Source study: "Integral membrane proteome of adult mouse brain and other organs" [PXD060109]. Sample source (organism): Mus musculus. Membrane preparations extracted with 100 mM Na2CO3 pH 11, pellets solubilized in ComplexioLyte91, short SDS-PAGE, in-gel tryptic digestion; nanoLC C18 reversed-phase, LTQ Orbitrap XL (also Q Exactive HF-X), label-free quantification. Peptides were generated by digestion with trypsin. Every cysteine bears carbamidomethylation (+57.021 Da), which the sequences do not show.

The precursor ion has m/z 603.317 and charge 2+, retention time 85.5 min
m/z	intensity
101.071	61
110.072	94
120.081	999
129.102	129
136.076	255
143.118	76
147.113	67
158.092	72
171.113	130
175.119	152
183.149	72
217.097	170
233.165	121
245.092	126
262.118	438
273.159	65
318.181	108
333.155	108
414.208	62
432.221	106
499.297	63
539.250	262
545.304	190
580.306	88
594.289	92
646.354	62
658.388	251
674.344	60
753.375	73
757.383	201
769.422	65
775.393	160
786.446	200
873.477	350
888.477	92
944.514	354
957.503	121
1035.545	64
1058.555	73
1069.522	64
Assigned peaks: 101.071 (imm(Q)), 120.081 (imm(F)), 158.092 (y1-NH3), 175.119 (y1), 245.092 (b2-NH3), 262.118 (b2), 333.155 (b3), 414.208 (y3-H2O), 432.221 (y3), 545.304 (y4), 658.388 (y5), 757.383 (b7-NH3), 769.422 (y6-NH3), 786.446 (y6), 873.477 (y7), 944.514 (y8), 1058.555 (y9)
Best match: FNASQLIT[Formyl]QR (confidence 0.90)
Mods: formylation on T8
Calculated mass: 1204.6200 Da
Organism: Mus musculus
Precursor neutral mass: 1204.619 Da
Residues whose order the peaks leave open: T8-Q9